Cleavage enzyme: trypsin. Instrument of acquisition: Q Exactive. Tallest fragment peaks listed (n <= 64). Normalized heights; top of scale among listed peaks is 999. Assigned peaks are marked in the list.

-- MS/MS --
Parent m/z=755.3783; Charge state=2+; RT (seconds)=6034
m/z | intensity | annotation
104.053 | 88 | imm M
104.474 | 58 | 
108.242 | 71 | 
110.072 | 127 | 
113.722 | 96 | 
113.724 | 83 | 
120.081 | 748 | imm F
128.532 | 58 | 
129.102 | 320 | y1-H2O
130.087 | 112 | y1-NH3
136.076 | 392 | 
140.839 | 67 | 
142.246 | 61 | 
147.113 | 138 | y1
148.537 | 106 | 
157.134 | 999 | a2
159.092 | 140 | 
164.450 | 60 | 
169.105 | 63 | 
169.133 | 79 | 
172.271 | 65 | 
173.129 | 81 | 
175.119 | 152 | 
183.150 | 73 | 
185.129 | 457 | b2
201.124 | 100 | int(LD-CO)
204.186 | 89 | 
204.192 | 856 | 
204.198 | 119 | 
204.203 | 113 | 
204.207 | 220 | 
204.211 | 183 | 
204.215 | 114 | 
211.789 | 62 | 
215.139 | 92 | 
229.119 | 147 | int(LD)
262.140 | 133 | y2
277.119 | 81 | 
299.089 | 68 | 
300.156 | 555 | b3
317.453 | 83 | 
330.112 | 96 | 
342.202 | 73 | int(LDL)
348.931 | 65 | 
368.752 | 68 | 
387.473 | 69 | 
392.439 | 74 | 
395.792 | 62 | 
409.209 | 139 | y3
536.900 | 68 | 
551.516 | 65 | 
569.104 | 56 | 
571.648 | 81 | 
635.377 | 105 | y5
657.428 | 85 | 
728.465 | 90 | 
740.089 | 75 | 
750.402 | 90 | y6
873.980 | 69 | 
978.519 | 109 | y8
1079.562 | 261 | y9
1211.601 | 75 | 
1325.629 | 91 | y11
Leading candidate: ALDMTDLDLIFDK - 99%
Modifications: none | Chemical formula: C67H108N14O23S | Precursor error: -0.8 ppm | Peptide ends: one end was not made by the enzyme | Order not shown by the fragments: A1-L2, D6-L7